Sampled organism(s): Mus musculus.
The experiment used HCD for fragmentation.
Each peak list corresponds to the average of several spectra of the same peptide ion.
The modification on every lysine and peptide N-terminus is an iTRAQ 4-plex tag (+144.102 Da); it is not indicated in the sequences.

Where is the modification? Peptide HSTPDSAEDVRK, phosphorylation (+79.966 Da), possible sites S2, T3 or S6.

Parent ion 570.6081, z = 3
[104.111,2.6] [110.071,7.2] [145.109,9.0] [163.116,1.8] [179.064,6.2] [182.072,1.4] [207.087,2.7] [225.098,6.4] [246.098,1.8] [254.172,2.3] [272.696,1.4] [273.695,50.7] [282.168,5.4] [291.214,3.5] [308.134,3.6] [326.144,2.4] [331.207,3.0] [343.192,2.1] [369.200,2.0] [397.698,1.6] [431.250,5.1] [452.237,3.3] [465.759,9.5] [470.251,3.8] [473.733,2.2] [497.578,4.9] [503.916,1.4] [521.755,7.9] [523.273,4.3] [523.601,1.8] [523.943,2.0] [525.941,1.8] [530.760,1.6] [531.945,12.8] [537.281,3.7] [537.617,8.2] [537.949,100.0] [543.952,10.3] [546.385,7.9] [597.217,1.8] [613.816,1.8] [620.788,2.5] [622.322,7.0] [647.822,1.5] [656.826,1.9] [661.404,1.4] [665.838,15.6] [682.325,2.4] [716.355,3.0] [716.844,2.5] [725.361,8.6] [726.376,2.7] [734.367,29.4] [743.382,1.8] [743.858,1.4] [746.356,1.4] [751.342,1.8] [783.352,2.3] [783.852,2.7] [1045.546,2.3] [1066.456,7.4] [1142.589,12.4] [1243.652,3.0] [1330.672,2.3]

The signal assigned to b3 at 470.251, y9^2 at 620.788 and b5 at 682.325 is compatible with S6 and not with T3. S6, not S2, is consistent with b3 at 470.251, y9^2 at 620.788 and b5 at 682.325. The modification is assigned to S6: HSTPDS(ph)AEDVRK.

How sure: 99%
Labelled peaks: [(291.214, "y1"), (546.385, "y3"), (273.695, "y3^2"), (661.404, "y4"), (331.207, "y4^2"), (431.250, "y6^2"), (620.788, "y9^2"), (282.168, "b1"), (369.200, "b2"), (470.251, "b3"), (682.325, "b5"), (465.759, "y7-98^2"), (1045.546, "y8-98"), (523.273, "y8-98^2"), (1142.589, "y9-98"), (1243.652, "y10-98"), (622.322, "y10-98^2"), (1330.672, "y11-98"), (665.838, "y11-98^2"), (452.237, "b3-18"), (751.342, "b6-98"), (1066.456, "b9-98"), (254.172, "a1"), (537.949, "parent-98^3"), (110.071, "immonium H"), (145.109, "tag ion")]